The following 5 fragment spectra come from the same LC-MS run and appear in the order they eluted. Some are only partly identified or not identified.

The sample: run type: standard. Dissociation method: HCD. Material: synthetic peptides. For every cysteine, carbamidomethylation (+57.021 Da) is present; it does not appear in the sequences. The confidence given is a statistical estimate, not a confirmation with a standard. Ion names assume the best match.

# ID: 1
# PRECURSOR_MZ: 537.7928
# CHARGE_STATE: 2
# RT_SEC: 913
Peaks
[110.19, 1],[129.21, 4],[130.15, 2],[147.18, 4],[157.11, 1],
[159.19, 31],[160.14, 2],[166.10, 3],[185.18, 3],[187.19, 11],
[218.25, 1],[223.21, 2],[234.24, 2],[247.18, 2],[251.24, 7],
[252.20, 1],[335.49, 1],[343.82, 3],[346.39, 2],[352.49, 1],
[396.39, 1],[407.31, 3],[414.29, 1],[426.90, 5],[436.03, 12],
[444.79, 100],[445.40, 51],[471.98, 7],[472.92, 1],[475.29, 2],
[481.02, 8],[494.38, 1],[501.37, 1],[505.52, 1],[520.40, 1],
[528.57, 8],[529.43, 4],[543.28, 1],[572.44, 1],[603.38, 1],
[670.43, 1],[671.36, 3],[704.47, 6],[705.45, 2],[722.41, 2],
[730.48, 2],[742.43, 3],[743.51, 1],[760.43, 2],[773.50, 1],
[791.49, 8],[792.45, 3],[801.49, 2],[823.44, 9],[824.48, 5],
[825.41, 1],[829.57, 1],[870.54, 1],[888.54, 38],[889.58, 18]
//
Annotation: 475.29 [y4]
Assignment: SVPSTQEKAK
How sure: 0.60
Other contenders: none

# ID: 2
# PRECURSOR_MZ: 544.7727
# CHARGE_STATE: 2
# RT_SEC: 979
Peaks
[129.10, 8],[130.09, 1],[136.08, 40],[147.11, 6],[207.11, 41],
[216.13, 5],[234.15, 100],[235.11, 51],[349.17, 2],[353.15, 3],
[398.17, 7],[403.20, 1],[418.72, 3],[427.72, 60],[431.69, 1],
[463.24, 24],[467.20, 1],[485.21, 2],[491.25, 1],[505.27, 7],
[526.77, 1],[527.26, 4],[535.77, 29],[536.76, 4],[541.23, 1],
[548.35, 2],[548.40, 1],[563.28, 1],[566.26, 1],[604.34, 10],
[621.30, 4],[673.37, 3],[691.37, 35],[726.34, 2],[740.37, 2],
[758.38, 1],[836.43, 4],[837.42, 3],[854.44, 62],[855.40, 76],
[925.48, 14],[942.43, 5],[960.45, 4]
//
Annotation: 129.10 [y1-H2O], 130.09 [y1-NH3], 136.08 [Imm-Y], 147.11 [y1], 207.11 [a2], 216.13 [y2-H2O], 234.15 [y2], 235.11 [b2], 349.17 [y3], 398.17 [b3], 418.72 [y7-H2O++], 427.72 [y7++], 463.24 [y8++], 467.20 [b4-H2O], 485.21 [b4], 505.27 [y4], 535.77 [parent-H2O++], 566.26 [b5-H2O], 604.34 [y5], 673.37 [y6-H2O], 691.37 [y6], 740.37 [b6], 836.43 [y7-H2O], 837.42 [y7-NH3], 854.44 [y7], 855.40 [b7], 925.48 [y8], 942.43 [b8]
Assignment: YAYSVRDSK
How sure: 0.99
Other contenders: none
Modifications: none
Precursor error: +0.9 ppm
Share of listed intensity explained: 95%

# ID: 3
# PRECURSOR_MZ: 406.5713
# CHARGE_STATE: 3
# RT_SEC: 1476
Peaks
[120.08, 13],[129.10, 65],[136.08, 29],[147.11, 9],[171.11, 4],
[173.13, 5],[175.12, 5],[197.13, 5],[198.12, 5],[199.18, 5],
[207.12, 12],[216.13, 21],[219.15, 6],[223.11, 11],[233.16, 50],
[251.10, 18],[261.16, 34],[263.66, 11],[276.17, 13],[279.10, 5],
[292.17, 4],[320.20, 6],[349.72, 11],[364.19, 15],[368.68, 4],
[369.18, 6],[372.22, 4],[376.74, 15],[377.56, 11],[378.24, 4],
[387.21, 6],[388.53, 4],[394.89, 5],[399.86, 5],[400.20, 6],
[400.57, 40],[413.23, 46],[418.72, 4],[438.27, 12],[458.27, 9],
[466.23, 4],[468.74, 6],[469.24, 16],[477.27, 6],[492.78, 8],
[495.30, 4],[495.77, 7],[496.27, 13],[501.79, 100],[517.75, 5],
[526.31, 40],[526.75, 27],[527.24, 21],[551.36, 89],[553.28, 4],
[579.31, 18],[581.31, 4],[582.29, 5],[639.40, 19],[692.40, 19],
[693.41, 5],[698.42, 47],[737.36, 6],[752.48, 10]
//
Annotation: 136.08 [Imm-Y], 175.12 [y1], 198.12 [b2-H2O], 207.12 [y3++], 216.13 [b2], 223.11 [int(SY-CO)], 251.10 [int(SY)], 263.66 [y4++], 276.17 [y2], 320.20 [y5++], 364.19 [int(SYL)], 376.74 [y6++], 377.56 [y9+++], 400.57 [parent-H2O+++], 413.23 [y3], 458.27 [y7++], 466.23 [b4], 477.27 [int(SYLI)], 492.78 [y8-H2O++], 501.79 [y8++], 526.31 [y4], 579.31 [b5], 639.40 [y5], 692.40 [b6], 752.48 [y6]
Assignment: SKSYLIIHTR
How sure: 0.99
Other contenders: none
Modifications: none
Precursor error: -0.6 ppm
Share of listed intensity explained: 48%

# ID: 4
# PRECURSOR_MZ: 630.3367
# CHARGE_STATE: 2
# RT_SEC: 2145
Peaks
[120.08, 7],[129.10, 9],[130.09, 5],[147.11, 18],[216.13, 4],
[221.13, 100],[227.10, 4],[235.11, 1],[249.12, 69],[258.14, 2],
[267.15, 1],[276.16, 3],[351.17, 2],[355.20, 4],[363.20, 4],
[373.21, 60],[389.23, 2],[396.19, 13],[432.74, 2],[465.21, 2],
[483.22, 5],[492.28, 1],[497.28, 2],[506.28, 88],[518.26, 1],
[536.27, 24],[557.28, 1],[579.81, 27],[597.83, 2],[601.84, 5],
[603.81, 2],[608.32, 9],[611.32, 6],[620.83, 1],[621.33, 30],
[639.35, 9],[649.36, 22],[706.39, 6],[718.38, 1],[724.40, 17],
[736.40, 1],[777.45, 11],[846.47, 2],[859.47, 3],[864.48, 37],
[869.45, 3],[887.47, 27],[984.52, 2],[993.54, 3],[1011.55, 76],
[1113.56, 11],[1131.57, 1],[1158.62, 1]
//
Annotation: 120.08 [Imm-F], 129.10 [y1-H2O], 130.09 [y1-NH3], 147.11 [y1], 216.13 [int(SK)], 221.13 [a2], 227.10 [int(PE)], 235.11 [int(FS)], 249.12 [b2], 258.14 [y2-H2O], 276.16 [y2], 355.20 [y3-H2O], 363.20 [int(FSK)], 373.21 [y3], 389.23 [y6++], 396.19 [b3], 432.74 [y7++], 465.21 [b4-H2O], 483.22 [b4], 492.28 [int(SKLY)], 497.28 [y8-H2O++], 506.28 [y8++], 518.26 [y4-H2O], 536.27 [y4], 557.28 [b9++], 579.81 [y9++], 611.32 [b5], 621.33 [parent-H2O++], 649.36 [y5], 706.39 [b6-H2O], 724.40 [b6], 777.45 [y6], 846.47 [y7-H2O], 859.47 [a7], 864.48 [y7], 869.45 [b7-H2O], 887.47 [b7], 984.52 [b8], 993.54 [y8-H2O], 1011.55 [y8], 1113.56 [b9], 1158.62 [y9]
Assignment: TFFSKLYPEK
How sure: 0.99
Other contenders: none
Modifications: none
Precursor error: -0.7 ppm
Share of listed intensity explained: 96%

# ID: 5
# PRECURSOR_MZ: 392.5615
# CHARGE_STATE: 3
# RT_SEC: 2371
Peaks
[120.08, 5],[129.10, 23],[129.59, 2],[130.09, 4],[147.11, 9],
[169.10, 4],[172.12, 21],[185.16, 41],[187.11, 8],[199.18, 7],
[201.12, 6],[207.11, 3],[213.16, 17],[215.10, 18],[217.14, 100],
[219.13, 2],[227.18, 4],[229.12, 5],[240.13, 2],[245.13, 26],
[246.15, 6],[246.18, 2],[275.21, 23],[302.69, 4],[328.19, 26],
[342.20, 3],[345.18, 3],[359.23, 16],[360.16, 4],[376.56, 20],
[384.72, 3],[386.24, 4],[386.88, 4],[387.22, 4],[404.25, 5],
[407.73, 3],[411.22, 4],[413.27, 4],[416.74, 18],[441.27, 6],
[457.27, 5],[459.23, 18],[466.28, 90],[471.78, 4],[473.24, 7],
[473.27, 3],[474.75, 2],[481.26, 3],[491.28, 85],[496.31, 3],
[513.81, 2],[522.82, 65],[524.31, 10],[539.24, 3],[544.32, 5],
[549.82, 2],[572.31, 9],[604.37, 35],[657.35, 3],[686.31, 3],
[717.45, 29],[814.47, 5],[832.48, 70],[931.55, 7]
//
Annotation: 129.10 [y1-H2O], 129.59 [y2-NH3++], 130.09 [y1-NH3], 147.11 [y1], 185.16 [int(LV-CO)], 187.11 [int(VD-CO)], 199.18 [int(LL-CO)], 201.12 [int(LS)], 213.16 [int(LV)], 215.10 [int(VD)], 217.14 [a2], 227.18 [int(LL)], 229.12 [int(DL)], 245.13 [b2], 246.15 [y4++], 275.21 [y2], 302.69 [y5++], 328.19 [int(LVD)], 342.20 [int(DLL)], 345.18 [int(SEK)], 359.23 [y6++], 386.24 [y3-H2O], 386.88 [parent-NH3+++], 387.22 [y3-NH3], 404.25 [y3], 407.73 [y7-H2O++], 416.74 [y7++], 441.27 [int(LVDL)], 457.27 [y8-H2O++], 459.23 [b4], 466.28 [y8++], 473.27 [y4-H2O], 491.28 [y4], 513.81 [y9-H2O++], 522.82 [y9++], 544.32 [a5], 572.31 [b5], 604.37 [y5], 717.45 [y6], 814.47 [y7-H2O], 832.48 [y7], 931.55 [y8]
Assignment: MLVDLLSEKK
How sure: 0.99
Other contenders: none
Modifications: none
Precursor error: -0.4 ppm
Share of listed intensity explained: 88%